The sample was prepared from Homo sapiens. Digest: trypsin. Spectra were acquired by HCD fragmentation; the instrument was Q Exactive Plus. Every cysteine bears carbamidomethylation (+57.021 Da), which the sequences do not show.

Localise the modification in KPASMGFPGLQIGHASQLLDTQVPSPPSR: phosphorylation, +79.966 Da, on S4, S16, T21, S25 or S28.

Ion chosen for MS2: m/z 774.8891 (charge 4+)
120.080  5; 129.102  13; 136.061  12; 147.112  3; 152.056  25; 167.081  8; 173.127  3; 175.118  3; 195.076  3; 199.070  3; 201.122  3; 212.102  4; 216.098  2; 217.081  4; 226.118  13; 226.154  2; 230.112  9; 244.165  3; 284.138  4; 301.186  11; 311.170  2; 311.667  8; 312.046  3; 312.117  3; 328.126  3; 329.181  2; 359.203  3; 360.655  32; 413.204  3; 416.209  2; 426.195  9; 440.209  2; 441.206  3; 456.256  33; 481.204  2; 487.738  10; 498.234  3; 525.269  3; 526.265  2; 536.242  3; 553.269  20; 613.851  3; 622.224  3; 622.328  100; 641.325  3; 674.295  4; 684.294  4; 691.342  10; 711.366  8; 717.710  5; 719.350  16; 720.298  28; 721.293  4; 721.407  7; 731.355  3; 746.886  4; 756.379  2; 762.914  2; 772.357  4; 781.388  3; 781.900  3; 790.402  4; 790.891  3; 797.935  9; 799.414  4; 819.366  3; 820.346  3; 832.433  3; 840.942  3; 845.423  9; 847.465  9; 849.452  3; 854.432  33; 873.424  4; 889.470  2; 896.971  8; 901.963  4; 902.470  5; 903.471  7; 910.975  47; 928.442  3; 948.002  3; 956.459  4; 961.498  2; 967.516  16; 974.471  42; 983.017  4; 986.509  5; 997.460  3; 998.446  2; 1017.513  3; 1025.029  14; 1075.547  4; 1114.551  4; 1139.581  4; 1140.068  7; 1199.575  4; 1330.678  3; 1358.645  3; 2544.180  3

The signal assigned to y3 at 359.203 and y4 at 456.256 is compatible with S25 and not with S28. Placement on S25 fits y6++ at 360.655, y6 at 720.298 and b22++ at 1139.581; placement on T21 does not. Ion(s) y6++ at 360.655, b17++ at 854.432 and b18++ at 910.975: match for S25, no match for S16. KPASMGFPGLQIGHASQLLDTQVPS[Phospho]PPSR, modified at S25.

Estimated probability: 0.99
Assignments:
- 120.080: imm(F)
- 175.118: y1
- 199.070: int(DT-H2O)
- 212.102: int(TQ-H2O)
- 216.098: int(SQ)
- 217.081: int(DT)
- 226.154: b2
- 230.112: int(TQ)
- 311.170: int(SQL-H2O)
- 311.667: y6-H3PO4++
- 329.181: int(SQL)
- 359.203: y3
- 360.655: y6++
- 456.256: y4
- 498.234: b5-NH3
- 525.269: y5-H3PO4
- 622.328: y6-H3PO4
- 711.366: b14++
- 719.350: b7
- 720.298: y6
- 746.886: b15++
- 781.388: b16-H2O++
- 790.402: b16++
- 819.366: y7
- 845.423: b17-H2O++
- 849.452: y8-H3PO4
- 854.432: b17++
- 873.424: b9
- 901.963: b18-H2O++
- 902.470: b18-NH3++
- 910.975: b18++
- 967.516: b19++
- 986.509: b10
- 1025.029: b20++
- 1075.547: b21++
- 1114.551: b11
- 1139.581: b22++